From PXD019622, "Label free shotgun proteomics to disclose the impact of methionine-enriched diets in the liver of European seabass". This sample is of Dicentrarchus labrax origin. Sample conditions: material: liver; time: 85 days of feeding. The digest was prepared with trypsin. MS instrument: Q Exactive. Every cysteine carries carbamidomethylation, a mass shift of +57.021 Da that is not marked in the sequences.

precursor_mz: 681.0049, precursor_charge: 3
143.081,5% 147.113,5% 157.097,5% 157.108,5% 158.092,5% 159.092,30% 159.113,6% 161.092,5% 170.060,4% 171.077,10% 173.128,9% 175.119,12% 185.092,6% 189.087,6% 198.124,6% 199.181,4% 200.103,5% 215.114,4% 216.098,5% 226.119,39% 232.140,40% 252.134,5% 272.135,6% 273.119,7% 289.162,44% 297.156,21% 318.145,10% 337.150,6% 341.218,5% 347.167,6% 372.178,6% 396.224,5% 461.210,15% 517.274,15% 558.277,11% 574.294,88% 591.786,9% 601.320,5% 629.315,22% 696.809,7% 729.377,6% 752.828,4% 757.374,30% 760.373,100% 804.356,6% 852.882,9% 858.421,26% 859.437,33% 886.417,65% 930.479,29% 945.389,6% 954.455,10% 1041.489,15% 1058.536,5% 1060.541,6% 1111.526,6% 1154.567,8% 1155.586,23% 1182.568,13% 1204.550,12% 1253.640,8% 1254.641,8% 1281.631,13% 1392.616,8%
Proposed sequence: RQSWAQEPQAVWGGIDGR
Estimated confidence: 99%
Modified residues: none
Elemental formula: C89H133N29O27
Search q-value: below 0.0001
Residues the ladder does not order: R1-W4, G14-I15
Annotated peaks: y7 (760.373), y6 (574.294), b7 (886.417), y2 (232.140), internal PQ (226.119), y8 (859.437), b6 (757.374), W immonium (159.092), y9 (930.479), a7 (858.421), y11 (1155.586), b5 (629.315), internal PQA (297.156), y5 (517.274), b11 (1281.631), b10 (1182.568), y1 (175.119), b4 (558.277), b10++ (591.786), a11 13C (1254.641), a10 (1154.567), a11 (1253.640), internal PQ-CO (198.124), b9 (1111.526), y7-NH3++ (372.178), a6 (729.377), y3 (347.167), internal PQAV (396.224), internal AQ (200.103), a5 (601.320), internal QS (216.098), y10 (1058.536), y1-NH3 (158.092), y1-H2O (157.108), y2-NH3 (215.114)
Likely also present: STFPSQGMYSGHWLGDNR/3 at m/z 680.64, with b2 (189.087), y2 (289.162), y4 (461.210), y8 (954.455), y9 (1041.489), y10 (1204.550), y12 (1392.616)